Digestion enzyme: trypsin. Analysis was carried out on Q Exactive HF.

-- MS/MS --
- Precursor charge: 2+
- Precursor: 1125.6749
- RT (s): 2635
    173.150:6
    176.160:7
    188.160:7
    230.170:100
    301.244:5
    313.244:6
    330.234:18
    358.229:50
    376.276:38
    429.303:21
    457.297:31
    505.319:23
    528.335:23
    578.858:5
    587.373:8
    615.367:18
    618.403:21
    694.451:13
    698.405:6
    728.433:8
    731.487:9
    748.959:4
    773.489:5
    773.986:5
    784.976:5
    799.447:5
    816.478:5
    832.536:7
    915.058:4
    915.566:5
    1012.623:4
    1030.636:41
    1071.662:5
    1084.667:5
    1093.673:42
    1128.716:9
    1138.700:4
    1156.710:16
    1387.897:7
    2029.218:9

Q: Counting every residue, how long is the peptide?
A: 14 residues long.

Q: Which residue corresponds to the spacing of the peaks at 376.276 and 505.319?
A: The match is glutamate (E): gap 129.043, residue mass 129.043.

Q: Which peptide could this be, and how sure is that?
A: [TMT6plex]-QVASM[Oxidation]TK[TMT6plex]PTTIIEK[TMT6plex]
Chance of being right: 99%

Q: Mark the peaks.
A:
- 376.276: y1
- 505.319: y2
- 618.403: y3
- 731.487: y4
- 832.536: y5
- 1030.636: y7
- 1387.897: y8
- 694.451: y8++
- 358.229: b1
- 457.297: b2
- 528.335: b3
- 615.367: b4
- 915.566: y6-H2O
- 1012.623: y7-H2O
- 698.405: b5-CH4SO
- 799.447: b6-CH4SO
- 1156.710: b7-CH4SO
- 330.234: a1
- 429.303: a2
- 587.373: a4
- 1093.673: p-CH4SO++
- 230.170: tag ion

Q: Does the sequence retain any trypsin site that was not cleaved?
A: Zero missed sites.

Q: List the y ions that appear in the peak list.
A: y1, y2, y3, y4, y5, y7 and y8.